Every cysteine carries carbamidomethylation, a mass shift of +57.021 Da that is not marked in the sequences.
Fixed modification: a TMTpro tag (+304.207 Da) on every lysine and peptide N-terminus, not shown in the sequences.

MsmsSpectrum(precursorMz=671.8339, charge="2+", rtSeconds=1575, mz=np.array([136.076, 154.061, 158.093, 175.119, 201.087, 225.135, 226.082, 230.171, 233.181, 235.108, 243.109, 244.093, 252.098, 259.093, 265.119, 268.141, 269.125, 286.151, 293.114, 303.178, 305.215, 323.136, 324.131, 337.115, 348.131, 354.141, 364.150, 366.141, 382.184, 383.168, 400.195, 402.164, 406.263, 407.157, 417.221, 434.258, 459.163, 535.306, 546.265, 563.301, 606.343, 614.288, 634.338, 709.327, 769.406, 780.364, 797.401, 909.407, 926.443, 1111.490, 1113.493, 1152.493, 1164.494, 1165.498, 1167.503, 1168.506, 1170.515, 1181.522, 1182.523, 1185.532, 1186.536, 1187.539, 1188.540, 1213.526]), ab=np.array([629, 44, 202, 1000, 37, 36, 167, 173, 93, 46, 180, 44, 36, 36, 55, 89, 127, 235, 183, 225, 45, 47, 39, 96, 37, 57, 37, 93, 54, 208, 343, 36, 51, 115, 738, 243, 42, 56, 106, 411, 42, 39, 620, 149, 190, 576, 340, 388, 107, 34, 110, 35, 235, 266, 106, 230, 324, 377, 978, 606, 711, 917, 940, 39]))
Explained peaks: {"175.119": "y1 +R", "303.178": "y2 +Q", "417.221": "y3 +N", "546.265": "y4 +E", "709.327": "y5 +Y", "780.364": "y6 +A", "909.407": "y7 +E", "434.258": "b1 +E", "563.301": "b2 +E", "634.338": "b3 +A", "797.401": "b4 +Y", "926.443": "b5 +E", "158.093": "y1-NH3", "286.151": "y2-NH3", "400.195": "y3-NH3", "265.119": "y4-NH3²⁺", "406.263": "a1", "535.306": "a2", "606.343": "a3", "769.406": "a4", "201.087": "internal EA", "226.082": "internal EN-H2O", "235.108": "internal AY", "243.109": "internal NQ", "244.093": "internal EN", "293.114": "internal YE", "364.150": "internal EAY", "407.157": "internal YEN", "136.076": "Y immonium", "305.215": "cleaved tag"}
Possible identities:
- EEAYENQR [99%]
Explained intensity: 51% | Bonds covered: 7 of 7 | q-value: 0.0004 | Protein match: Tectonin beta-propeller repeat-containing protein 1 (Tecpr1, Q3ZBA0) | Position in protein: 69-76 | Precursor neutral mass: 1341.653 Da

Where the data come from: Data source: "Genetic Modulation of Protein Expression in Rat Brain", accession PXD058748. Biological source: Rattus norvegicus. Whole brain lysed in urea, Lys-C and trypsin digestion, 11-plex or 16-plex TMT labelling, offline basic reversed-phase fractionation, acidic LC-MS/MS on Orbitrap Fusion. Experimental condition: material: whole brain. Digestion: trypsin. Instrument used: Orbitrap Fusion. Fragmentation used: HCD.